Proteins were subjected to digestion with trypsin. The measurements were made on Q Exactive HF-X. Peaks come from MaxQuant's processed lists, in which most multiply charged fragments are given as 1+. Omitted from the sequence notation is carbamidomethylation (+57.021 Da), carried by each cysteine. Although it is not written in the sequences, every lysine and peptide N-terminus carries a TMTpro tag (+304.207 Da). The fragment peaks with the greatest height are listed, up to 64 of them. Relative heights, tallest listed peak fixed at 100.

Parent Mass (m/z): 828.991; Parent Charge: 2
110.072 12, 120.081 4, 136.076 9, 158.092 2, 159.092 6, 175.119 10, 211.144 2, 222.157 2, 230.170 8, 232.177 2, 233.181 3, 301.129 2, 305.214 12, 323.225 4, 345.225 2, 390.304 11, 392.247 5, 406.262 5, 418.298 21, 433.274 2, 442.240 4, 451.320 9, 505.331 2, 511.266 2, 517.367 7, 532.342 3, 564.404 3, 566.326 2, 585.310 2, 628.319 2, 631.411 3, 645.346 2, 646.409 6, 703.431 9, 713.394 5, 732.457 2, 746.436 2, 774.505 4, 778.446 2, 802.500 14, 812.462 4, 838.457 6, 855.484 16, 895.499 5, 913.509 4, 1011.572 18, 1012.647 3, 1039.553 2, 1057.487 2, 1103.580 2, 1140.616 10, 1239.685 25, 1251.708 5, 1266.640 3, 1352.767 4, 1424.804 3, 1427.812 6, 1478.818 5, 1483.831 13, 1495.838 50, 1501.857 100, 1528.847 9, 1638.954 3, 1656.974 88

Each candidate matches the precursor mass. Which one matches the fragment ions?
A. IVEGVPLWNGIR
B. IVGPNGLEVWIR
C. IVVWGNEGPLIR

A, peptide IVEGVPLWNGIR. Count of matched b and y ions: 12 for A, 5 for B and 7 for C.

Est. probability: 99%
Ions assigned: p at 1656.974; y11 at 1239.685; b1 at 418.298; y9 at 1011.572; y7 at 855.484; b5 at 802.500; whole tag at 305.214; a1 at 390.304; y10 at 1140.616; y1 at 175.119; b4 at 703.431; b2 at 517.367; y7-NH3 at 838.457; b3 at 646.409; immonium W at 159.092; a5 at 774.505; y4-NH3 at 442.240; y5 at 645.346; y3 at 345.225; y5-NH3 at 628.319; y1-NH3 at 158.092; PLWN internal at 511.266